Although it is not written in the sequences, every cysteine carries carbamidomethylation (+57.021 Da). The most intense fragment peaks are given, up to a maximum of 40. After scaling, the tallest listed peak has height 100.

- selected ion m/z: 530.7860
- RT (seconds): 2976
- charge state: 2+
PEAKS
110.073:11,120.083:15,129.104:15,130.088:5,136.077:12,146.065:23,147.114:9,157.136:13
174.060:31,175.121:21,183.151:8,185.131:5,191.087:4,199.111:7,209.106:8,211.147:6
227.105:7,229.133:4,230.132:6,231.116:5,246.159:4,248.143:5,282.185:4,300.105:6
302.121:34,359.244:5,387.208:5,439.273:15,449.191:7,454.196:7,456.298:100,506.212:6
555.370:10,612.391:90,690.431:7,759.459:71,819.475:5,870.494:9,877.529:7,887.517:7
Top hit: (ac)-MQFGVPLAR 99%
Modified residues: acetylation on the N-terminus; Elemental formula: C48H77N13O12S; Error: +3.7 ppm; Cleavages seen: 8 of 8; Protein match: Glutaryl-CoA dehydrogenase, mitochondrial (GCDH, Q92947); Organism: Homo sapiens; Stretches of unproven order: none
Annotated peaks:
mz,ion
456.298,y4
612.391,y6
759.459,y7
302.121,b2
174.060,b1
146.065,a1
175.121,y1
439.273,y4-17
120.083,imm F
157.136,internal LA-28
555.370,y5
870.494,y8-17
183.151,internal PL-28
449.191,b3
887.517,y8
506.212,b4
211.147,internal PL
185.131,internal LA
359.244,y3
282.185,internal PLA
229.133,y2-17
246.159,y2

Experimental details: Sample from Homo sapiens. The digestion used trypsin. Ion dissociation was performed by HCD.